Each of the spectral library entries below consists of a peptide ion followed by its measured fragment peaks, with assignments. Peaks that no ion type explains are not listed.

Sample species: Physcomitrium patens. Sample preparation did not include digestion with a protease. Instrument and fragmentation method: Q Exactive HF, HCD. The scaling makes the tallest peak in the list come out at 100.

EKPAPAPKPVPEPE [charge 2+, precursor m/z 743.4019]
(169.097, 13) PA internal
(240.134, 43) b(2)-H2O
(245.113, 100) y(2)
(258.145, 6) b(2)
(337.188, 6) b(3)-H2O
(408.225, 8) b(4)-H2O
(426.235, 20) b(4)
(471.209, 22) y(4)
(530.788, 30) y(10)++
(590.367, 9) PAPKPV internal
(614.833, 24) y(12)++
(621.349, 5) b(12)++
(667.330, 6) y(6)
(734.396, 15) precursor-H2O++
(892.478, 18) y(8)
(997.582, 8) b(10)-H2O
(1015.593, 25) b(10)
(1060.567, 54) y(10)
(1131.602, 8) y(11)
(1223.678, 9) b(12)-H2O
(1228.656, 55) y(12)
(1241.688, 26) b(12)
How sure: very high, 99%

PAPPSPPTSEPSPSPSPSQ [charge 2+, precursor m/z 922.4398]
(147.076, 13) y(1)
(185.092, 8) PS internal
(234.108, 12) y(2)
(264.134, 7) PPS-H2O internal
(282.145, 29) PPS internal
(313.151, 6) y(3)-H2O
(331.161, 100) y(3)
(369.177, 9) PSPS internal
(418.194, 7) y(4)
(432.224, 6) b(5)-H2O
(450.235, 23) b(5)
(497.236, 7) y(5)-H2O
(512.236, 7) PPTSE internal
(515.247, 64) y(5)
(553.262, 5) PSPSPS internal
(699.332, 42) y(7)
(745.388, 5) b(8)
(786.363, 5) y(8)
(832.421, 8) b(9)
(865.407, 6) y(9)-H2O
(883.417, 65) y(9)
(943.452, 10) b(10)-H2O
(961.464, 44) b(10)
(1012.460, 5) y(10)
(1127.538, 6) b(12)-H2O
(1145.548, 23) b(12)
(1311.621, 9) b(14)-H2O
(1329.632, 32) b(14)
(1394.645, 39) y(14)
(1495.707, 10) b(16)-H2O
(1513.718, 28) b(16)
How sure: very high, 99%

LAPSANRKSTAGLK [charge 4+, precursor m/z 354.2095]
(129.102, 23) y(1)-H2O
(130.086, 23) y(1)-NH3
(147.113, 27) y(1)
(157.097, 12) PS-CO internal
(157.134, 45) a(2)
(185.092, 7) PS internal
(185.129, 17) b(2)
(260.197, 7) y(2)
(317.219, 11) y(3)
(378.220, 4) y(11)+++
(388.256, 6) y(4)
(410.571, 28) y(12)+++
(487.792, 4) y(9)++
(523.310, 22) y(10)++
(549.312, 3) b(11)++
(557.821, 9) y(11)-H2O++
(558.318, 13) y(11)-H2O++ iso1
(566.826, 100) y(11)++
(576.336, 4) y(6)
(615.352, 8) y(12)++
How sure: very high, 99%

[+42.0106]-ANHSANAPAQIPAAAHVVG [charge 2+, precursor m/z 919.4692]
(237.135, 15) HV internal
(311.172, 9) PAAA internal
(337.162, 16) a(3)
(365.157, 30) b(3)
(411.236, 20) y(4)
(448.231, 15) PAAAH internal
(452.189, 32) b(4)
(505.216, 15) b(5)-H2O
(523.227, 22) b(5)
(547.300, 28) PAAAHV internal
(637.270, 35) b(6)
(708.307, 100) b(7)
(721.400, 67) y(8)
(774.375, 16) b(16)-NH3++
(782.886, 81) b(16)++
(823.909, 16) b(17)-NH3++
(832.420, 66) b(17)++
(834.484, 10) y(9)
(873.444, 10) b(18)-NH3++
(881.954, 31) b(18)++
(910.464, 11) precursor-H2O++
(910.960, 34) precursor-NH3++
(1004.457, 33) b(10)
(1100.517, 11) b(11)-NH3
(1117.540, 82) b(11)
(1130.633, 70) y(12)
(1201.667, 13) y(13)
(1315.712, 20) y(14)
(1356.666, 11) b(14)
(1386.750, 18) y(15)
(1410.678, 9) b(15)-NH3
(1427.704, 46) b(15)
(1473.783, 21) y(16)
How sure: very high, 99%